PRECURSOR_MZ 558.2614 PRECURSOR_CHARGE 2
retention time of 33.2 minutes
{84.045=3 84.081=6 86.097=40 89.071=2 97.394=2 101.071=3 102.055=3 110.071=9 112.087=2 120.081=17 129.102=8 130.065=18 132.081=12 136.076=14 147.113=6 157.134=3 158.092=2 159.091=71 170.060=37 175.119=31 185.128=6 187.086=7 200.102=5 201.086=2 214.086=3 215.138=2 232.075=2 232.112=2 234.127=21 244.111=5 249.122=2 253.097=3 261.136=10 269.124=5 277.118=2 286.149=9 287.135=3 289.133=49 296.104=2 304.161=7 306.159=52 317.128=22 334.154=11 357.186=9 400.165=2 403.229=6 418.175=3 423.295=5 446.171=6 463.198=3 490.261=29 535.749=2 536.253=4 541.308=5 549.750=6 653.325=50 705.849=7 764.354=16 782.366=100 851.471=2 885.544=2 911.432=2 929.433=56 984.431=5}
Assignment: WFEYSVER (confidence 0.99)
Precursor error: -0.1 ppm | Bonds covered: 7 of 7 | Protein match: alpha-glucosidase (NEZAVI_LOCUS4851, A0A9P0E5J9) | Protein's organism: Nezara viridula
Fragment assignments: 175.119 y1 | 304.161 y2 | 403.229 y3 | 490.261 y4 | 653.325 y5 | 782.366 y6 | 929.433 y7 | 334.154 b2 | 463.198 b3 | 158.092 y1-NH3 | 286.149 y2-H2O | 287.135 y2-NH3 | 764.354 y6-H2O | 911.432 y7-H2O | 306.159 a2 | 549.750 precursor-NH3²⁺ | 249.122 internal FE-CO | 277.118 internal FE | 84.045 imm(E-H2O) | 102.055 imm(E) | 112.087 imm(R-NH3) | 120.081 imm(F) | 136.076 imm(Y) | 159.091 imm(W)

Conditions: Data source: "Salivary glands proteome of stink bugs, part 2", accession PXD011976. Biological source: Nezara viridula. The sample: material: salivary glands; sex and stage: mature female; extract: soluble protein extract, trypsin digest. The proteins underwent trypsin digestion. Instrument used: Q Exactive Plus.